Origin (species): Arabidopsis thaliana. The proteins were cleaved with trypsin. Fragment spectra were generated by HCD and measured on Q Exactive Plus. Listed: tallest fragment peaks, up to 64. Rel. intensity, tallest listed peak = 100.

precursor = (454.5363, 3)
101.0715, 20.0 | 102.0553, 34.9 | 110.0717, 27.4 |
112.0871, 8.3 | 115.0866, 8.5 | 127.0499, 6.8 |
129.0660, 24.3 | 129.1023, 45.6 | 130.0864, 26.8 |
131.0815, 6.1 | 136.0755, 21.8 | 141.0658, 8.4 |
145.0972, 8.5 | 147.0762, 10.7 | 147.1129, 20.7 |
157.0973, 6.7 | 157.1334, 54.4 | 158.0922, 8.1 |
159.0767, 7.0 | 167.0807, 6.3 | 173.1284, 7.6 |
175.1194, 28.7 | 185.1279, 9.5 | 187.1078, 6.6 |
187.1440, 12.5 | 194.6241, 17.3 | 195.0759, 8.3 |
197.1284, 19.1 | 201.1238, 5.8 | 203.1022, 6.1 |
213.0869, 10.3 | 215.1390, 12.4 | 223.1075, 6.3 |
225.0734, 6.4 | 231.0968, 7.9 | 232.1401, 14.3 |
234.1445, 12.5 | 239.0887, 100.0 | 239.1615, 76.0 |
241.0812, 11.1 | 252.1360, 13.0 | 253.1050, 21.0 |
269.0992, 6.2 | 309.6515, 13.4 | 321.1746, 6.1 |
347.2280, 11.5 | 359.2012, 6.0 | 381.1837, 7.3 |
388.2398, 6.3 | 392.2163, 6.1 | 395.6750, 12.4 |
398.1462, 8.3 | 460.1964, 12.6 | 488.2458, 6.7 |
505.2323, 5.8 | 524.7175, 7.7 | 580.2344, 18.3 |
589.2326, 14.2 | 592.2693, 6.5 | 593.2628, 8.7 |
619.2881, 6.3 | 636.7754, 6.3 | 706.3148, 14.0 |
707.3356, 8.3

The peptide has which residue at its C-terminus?
R, arginine.

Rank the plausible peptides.
AIEEEGDDDRGR
Confidence: 99%

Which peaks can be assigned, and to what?
157.1334: a2, 102.0553: imm(E), 175.1194: y1, 580.2344: y10-H2O++, 194.6241: y3++, 232.1401: y2, 589.2326: y10++, 309.6515: y5++, 252.1360: y4++, 460.1964: y8++, 395.6750: y7++, 185.1279: b2, 112.0871: imm(R-NH3), 158.0922: y1-NH3, 524.7175: y9++, 388.2398: y3, 636.7754: y11-H2O++

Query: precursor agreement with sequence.
Calculated m/z 454.5358 implies an error of +1.2 ppm.

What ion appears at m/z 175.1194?
mz=175.1194; ion=y1; description=the last residue (R), charge 1+

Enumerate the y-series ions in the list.
y1, y2, y3, y4, y5, y7, y8, y9 and y10.

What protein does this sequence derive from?
Ubiquitin carboxyl-terminal hydrolase 26 (AT9943_LOCUS13164, A0A7G2ESJ4), residues 499 to 510 (other genes whose proteins hold it: 4).